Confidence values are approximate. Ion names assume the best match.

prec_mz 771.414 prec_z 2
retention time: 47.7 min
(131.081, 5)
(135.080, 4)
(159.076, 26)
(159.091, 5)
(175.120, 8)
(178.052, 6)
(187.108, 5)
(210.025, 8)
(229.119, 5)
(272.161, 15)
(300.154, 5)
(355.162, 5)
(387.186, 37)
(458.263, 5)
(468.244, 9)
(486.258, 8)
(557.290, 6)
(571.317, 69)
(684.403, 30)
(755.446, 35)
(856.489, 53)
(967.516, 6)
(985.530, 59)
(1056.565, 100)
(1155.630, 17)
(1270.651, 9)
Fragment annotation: 175.120 y1, 571.317 y5, 684.403 y6, 755.446 y7, 856.489 y8, 985.530 y9, 1056.565 y10, 1155.630 y11, 1270.651 y12, 159.076 b2, 272.161 b3, 387.186 b4, 486.258 b5, 557.290 b6, 967.516 y9-H2O, 468.244 b5-H2O, 131.081 a2, 458.263 a5, 229.119 int LD, 300.154 int ALD
What it could be:
* SALDVAETALPEAVR, 0.99
PTMs: none | Chemical formula: C66H112N18O24 | Matched intensity: 94% | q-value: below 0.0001 | From protein: histidine kinase (RAM_12665, A0A9R0U7W1) | Location: 352-366 | Organism: Amycolatopsis mediterranei | Neutral mass: 1540.813 Da | Order taken from the database: S1-A2, P11-V14

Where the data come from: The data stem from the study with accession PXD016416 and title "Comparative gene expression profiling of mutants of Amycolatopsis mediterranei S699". The sample is from Amycolatopsis mediterranei S699. The sample: material: cells. Protein digestion was performed with trypsin. The spectra were recorded on Q Exactive.